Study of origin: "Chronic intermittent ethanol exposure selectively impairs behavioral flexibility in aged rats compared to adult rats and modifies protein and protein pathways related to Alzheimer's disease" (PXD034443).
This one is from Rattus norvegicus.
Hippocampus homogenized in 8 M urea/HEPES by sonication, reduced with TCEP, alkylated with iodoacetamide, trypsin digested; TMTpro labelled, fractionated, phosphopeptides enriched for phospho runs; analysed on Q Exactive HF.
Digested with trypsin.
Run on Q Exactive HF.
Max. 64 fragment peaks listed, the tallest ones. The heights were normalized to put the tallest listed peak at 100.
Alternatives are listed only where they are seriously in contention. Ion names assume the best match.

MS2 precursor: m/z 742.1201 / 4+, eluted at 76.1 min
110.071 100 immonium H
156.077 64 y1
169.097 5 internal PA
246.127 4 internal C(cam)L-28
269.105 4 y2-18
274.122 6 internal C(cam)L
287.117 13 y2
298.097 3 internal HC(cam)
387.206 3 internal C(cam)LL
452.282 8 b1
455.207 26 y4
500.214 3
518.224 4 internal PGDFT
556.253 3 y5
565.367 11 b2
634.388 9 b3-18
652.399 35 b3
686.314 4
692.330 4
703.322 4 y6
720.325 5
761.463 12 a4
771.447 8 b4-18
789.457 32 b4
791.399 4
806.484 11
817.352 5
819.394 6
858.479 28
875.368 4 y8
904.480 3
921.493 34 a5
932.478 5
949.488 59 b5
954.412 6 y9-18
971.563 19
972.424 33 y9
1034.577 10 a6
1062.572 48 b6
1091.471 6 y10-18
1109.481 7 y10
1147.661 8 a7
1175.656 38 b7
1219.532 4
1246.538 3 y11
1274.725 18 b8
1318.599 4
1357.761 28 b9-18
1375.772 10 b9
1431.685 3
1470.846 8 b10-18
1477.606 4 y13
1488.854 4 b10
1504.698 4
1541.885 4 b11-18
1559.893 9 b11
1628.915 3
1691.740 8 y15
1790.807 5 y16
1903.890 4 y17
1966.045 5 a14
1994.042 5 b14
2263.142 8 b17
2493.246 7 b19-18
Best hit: (tmtpro)-FLSHC(cam)LLVTLAC(cam)HHPGDFTPAMH
Confidence: 99%
Other possibilities: none found
Modified residues: a TMTpro tag on the N-terminus, carbamidomethylation on C5 and carbamidomethylation on C12 | Monoisotopic mass: 2964.4522 Da | Error: -0.3 ppm | Backbone bonds with an ion: 20 of 22 | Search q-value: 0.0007 | Precursor neutral mass: 2964.451 Da | Cleavage: one end was not made by the enzyme